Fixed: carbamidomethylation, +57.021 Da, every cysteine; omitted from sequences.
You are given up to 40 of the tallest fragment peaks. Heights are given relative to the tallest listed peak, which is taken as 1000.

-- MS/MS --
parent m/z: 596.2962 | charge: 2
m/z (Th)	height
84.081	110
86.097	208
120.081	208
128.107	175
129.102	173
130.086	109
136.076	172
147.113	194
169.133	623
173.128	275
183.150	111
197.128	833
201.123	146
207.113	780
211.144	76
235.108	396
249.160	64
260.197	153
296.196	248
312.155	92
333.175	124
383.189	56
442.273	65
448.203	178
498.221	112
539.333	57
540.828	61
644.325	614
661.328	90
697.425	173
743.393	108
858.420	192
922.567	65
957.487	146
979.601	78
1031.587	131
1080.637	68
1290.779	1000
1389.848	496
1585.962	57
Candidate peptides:
  SFVDVPVDADK [99%]
Mods: none; Molecular formula: C53H82N12O19; Share of listed intensity explained: 43%; From protein: Glycolipid transfer protein domain-containing protein (BJF96_g5404, A0A2J8CS32); Protein positions: 19-29; Neutral mass: 1190.578 Da; Stretches of unproven order: S1-F2, P6-V7, A9-D10
Explained peaks:
147.113	y1
333.175	y3
448.203	y4
644.325	y6
743.393	y7
858.420	y8
957.487	y9
235.108	b2
129.102	y1-18
130.086	y1-17
207.113	a2
296.196	VPV internal
312.155	DVP internal
383.189	PVDA internal
498.221	PVDAD internal
84.081	imm K-17
120.081	imm F

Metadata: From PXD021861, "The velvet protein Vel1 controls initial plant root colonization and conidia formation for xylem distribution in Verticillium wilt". The sample was prepared from Verticillium dahliae JR2. Mycelium grown 72 h in potato dextrose medium; lysate GFP-Trap pull-down, glycine elution, chloroform-methanol precipitation, RapiGest, trypsin digestion, StageTip cleanup; nanoLC on PepMap C18 50 cm column, Q Exactive HF, HCD, label-free quantification. Sample details: strain: JR2; material: mycelium; medium: potato dextrose medium; time: 72 h growth; extract: GFP-Trap affinity pull-down. The digestion used trypsin. Spectra from Q Exactive HF. The peak lists were processed by MaxQuant, which moves fragments of known charge to their 1+ m/z.